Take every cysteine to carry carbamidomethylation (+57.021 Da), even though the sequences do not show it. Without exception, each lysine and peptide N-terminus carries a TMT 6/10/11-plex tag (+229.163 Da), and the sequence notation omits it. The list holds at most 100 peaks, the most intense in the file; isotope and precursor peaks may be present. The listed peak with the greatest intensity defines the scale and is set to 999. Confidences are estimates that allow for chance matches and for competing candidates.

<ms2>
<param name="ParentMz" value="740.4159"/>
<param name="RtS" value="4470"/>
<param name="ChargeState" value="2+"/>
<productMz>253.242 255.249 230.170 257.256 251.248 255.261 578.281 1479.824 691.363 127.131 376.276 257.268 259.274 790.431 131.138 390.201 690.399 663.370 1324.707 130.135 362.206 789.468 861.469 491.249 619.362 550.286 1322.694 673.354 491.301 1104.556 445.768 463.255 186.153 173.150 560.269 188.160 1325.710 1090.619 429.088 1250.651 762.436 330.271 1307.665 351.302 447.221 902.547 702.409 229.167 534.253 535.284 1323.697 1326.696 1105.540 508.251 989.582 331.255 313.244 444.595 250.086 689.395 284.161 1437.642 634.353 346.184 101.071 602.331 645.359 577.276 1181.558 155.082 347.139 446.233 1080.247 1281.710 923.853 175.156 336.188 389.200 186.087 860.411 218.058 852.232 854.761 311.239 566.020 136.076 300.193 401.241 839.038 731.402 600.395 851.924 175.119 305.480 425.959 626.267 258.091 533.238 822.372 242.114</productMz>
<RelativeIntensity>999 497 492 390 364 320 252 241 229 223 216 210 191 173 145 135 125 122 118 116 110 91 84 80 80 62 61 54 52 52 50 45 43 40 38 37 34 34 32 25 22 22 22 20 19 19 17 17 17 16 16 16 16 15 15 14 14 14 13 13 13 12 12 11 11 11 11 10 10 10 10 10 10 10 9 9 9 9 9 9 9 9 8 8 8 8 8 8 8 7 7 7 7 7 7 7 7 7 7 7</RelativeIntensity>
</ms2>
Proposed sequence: CTSIVAQDK 99%
Modifications: only the fixed ones; Molecular formula: C57[13C]8H112N14[15N]2O20S; Error: +0.3 ppm; Share of listed intensity explained: 45%; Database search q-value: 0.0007; Protein: Acid ceramidase N-terminal domain-containing protein (A0A3Q2DD85); Stretches of unproven order: none
Assignments: 101.071 (immonium Q) | 127.131 (tag reporter) | 130.135 (tag reporter) | 131.138 (tag reporter) | 230.170 (cleaved tag) | 300.193 (int(SIV)) | 362.206 (a1) | 376.276 (y1) | 390.201 (b1) | 401.241 (int(TSIV)) | 463.255 (a2) | 491.249 (b2) | 491.301 (y2) | 550.286 (a3) | 560.269 (b3-H2O) | 578.281 (b3) | 602.331 (y3-NH3) | 619.362 (y3) | 663.370 (a4) | 673.354 (b4-H2O) | 690.399 (y4) | 691.363 (b4) | 762.436 (a5) | 789.468 (y5) | 790.431 (b5) | 861.469 (b6) | 902.547 (y6) | 989.582 (y7) | 1104.556 (b8) | 1479.824 (p)

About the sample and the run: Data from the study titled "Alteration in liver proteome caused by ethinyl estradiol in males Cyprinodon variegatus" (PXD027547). The biological source of the sample is Cyprinodon variegatus. The sample: run type: fraction series; material: liver; sex: male; TMT mix: 5 ethinyl estradiol 100 ng/L pools and 5 solvent control (DMSO) pools; time: 7 days exposure. The peptides result from digestion with trypsin. Instrument | LTQ Orbitrap Elite.